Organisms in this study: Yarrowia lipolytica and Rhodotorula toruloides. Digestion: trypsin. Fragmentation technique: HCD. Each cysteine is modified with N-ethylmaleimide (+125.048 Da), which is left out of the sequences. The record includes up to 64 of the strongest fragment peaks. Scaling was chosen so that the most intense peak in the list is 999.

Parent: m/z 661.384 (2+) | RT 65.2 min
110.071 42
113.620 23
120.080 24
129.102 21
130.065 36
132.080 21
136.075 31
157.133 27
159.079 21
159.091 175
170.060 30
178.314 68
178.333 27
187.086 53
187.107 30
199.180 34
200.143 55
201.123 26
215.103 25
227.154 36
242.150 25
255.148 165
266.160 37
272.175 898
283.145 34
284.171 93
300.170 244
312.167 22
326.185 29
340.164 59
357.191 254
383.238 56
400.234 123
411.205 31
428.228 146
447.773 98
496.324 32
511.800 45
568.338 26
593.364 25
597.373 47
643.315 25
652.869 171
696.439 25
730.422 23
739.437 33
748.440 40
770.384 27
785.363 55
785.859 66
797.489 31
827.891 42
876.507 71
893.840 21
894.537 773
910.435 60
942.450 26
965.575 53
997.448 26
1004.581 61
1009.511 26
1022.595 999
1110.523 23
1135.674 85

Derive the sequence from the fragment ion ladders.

Taking the precursor at m/z 661.384 with its charge of 2+, we get a neutral mass of 1320.753 Da.

With water plus a proton (19.018) as the starting point, the y ladder from the C-terminus reads:
y2 284.171: +265.153 = possibly H + K
y3 383.238: +99.067 = V
y4 496.324: +113.086 = L/I
y5 597.373: +101.049 = T
y6 696.439: +99.066 = V
y7 797.489: +101.050 = T
y8 894.537: +97.048 = P
y9 965.575: +71.038 = A
y10 1022.595: +57.020 = G
y11 1135.674: +113.079 = L/I
From the end of the y ladder to the whole peptide (MH+): 186.09 = W

b ladder from the N-terminus, baseline proton = 1.007:
b2 300.170: +299.163 = possibly L/I + W
b3 357.191: +57.021 = G
b4 428.228: +71.037 = A

From these steps alone: WLGAPTVTLV[265.153]. Leu and Ile weigh the same, so both are written L.

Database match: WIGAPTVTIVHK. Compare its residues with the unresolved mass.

HK weighs 265.154, for the gap of 265.153.
Its calculated mass is 1320.755 Da, and the precursor gives 1320.753.

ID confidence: 99%
Fragment annotation:
imm(H)	110.071
y1-H2O+	129.102
imm(W)	159.091
internal TV	201.123
internal IGA	242.150
y2-H2O+	266.160
a2+	272.175
y2+	284.171
b2+	300.170
b3+	357.191
y3+	383.238
a4+	400.234
b4+	428.228
y8++	447.773
y4+	496.324
y10++	511.800
y11++	568.338
y5+	597.373
parent-NH3++	652.869
y6+	696.439
y7+	797.489
y8+	894.537
y9+	965.575
y10-H2O+	1004.581
y10+	1022.595
y11+	1135.674